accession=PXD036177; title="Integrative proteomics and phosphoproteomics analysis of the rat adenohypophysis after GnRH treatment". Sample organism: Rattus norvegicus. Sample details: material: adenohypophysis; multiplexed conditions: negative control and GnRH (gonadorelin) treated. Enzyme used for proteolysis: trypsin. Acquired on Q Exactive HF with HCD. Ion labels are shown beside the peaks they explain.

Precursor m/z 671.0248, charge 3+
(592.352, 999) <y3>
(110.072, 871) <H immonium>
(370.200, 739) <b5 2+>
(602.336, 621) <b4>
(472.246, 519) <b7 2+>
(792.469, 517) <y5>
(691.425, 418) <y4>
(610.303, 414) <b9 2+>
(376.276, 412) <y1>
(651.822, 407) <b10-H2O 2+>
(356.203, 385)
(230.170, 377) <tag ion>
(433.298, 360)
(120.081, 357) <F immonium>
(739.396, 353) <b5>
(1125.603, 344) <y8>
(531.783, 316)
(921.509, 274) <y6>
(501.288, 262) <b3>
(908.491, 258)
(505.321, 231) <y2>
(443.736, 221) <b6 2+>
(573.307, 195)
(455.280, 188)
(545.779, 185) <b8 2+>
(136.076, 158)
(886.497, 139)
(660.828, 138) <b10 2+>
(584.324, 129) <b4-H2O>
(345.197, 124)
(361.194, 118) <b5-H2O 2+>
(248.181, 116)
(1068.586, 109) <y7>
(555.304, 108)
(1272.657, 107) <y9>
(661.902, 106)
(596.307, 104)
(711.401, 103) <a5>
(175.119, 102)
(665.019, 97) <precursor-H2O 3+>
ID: [+229.1629]-AAETHFGFETVSEK[+229.1629] - confident, 99%
Formula: C85[13C]8H141N19[15N]2O28; Theoretical neutral mass: 2010.0464 Da; Precursor error: +3.1 ppm; Matched intensity: 78%; Bonds covered: 11 of 13; Measured neutral mass: 2010.053 Da; Order not shown by the fragments: A1-E3